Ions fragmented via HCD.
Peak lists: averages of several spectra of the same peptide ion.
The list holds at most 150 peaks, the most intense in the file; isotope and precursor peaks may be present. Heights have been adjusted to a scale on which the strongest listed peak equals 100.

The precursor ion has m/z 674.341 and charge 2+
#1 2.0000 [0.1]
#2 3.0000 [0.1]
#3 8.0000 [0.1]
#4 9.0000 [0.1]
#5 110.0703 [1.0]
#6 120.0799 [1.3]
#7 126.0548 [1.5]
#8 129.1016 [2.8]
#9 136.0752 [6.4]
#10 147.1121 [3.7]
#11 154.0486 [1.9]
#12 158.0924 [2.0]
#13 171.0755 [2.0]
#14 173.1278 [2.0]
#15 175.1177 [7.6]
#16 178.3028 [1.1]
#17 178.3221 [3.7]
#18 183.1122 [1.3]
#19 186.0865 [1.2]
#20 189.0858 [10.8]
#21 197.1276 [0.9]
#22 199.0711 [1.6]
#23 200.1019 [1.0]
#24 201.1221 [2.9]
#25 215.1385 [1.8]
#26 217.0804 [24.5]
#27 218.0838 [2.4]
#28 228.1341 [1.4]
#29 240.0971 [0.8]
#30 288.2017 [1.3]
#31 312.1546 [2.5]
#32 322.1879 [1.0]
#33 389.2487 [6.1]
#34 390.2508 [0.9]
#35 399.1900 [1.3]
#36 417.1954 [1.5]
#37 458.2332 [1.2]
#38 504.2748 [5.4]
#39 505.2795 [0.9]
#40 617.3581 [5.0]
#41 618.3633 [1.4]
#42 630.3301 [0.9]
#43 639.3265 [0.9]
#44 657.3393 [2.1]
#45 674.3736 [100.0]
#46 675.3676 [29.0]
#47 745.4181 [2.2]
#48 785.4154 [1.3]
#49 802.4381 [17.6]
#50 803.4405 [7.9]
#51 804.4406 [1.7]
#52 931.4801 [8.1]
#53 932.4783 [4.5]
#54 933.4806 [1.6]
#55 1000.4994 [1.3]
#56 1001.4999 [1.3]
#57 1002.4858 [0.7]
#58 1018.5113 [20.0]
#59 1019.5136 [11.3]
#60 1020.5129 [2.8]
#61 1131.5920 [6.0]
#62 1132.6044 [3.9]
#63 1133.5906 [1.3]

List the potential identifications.
SELSEGQIDTLR (very high)

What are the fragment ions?
158.0924	y1-NH3
173.1278	int(LS-CO)
175.1177	y1
183.1122	int(LS-H2O)
186.0865	int(GQ)
189.0858	a2
197.1276	int(TL-H2O)
199.0711	b2-H2O
201.1221	int(LS)
215.1385	int(TL)
217.0804	b2
218.0838	b2+i
288.2017	y2
312.1546	b3-H2O
389.2487	y3
390.2508	y3+i
417.1954	b4
504.2748	y4
505.2795	y4+i
617.3581	y5
618.3633	y5+i
745.4181	y6
785.4154	y7-NH3
802.4381	y7
803.4405	y7+i
804.4406	y7+2i
931.4801	y8
932.4783	y8+i
933.4806	y8+2i
1000.4994	y9-H2O
1001.4999	y9-H2O+i
1018.5113	y9
1019.5136	y9+i
1020.5129	y9+2i
1131.5920	y10
1132.6044	y10+i
1133.5906	y10+2i

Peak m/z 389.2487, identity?
The signal at m/z 389.2487 is annotated y3: the last 3 residues (TLR), charge 1+.

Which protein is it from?
Small ribosomal subunit protein uS13 (rpsM, P0A7S9), residues 46 to 57.

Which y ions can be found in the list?
y1, y2, y3, y4, y5, y6, y7, y8, y9 and y10.